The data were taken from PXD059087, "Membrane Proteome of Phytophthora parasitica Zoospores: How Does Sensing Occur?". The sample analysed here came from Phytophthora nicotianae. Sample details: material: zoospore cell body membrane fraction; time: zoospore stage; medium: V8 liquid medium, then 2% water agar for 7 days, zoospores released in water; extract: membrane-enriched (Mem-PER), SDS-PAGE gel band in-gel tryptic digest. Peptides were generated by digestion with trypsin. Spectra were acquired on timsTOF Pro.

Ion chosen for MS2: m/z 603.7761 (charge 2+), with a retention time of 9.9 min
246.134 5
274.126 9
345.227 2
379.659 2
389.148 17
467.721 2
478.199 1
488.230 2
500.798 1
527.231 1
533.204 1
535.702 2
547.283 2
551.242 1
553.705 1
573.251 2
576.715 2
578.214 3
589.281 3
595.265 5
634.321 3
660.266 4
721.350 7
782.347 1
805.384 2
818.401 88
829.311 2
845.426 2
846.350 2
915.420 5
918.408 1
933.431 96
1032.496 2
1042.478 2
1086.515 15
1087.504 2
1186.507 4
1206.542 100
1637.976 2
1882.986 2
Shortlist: {"C(+71.04)VDPSSSDAVR": 0.90}
Modifications: propionamide on C1
Calculated monoisotopic mass: 1205.5347 Da
Intensity explained: 84%
Cleavages seen: 7 of 10
Observed mass: 1205.538 Da
Residues whose order the peaks leave open: S7-D8, A9-R11
What each peak is:
- 274.126: b2+
- 345.227: y3+
- 389.148: b3+
- 547.283: y5+
- 595.265: parent-NH3++
- 634.321: y6+
- 660.266: b6+
- 721.350: y7+
- 818.401: y8+
- 915.420: y9-H2O+
- 933.431: y9+
- 1032.496: y10+
- 1206.542: parent+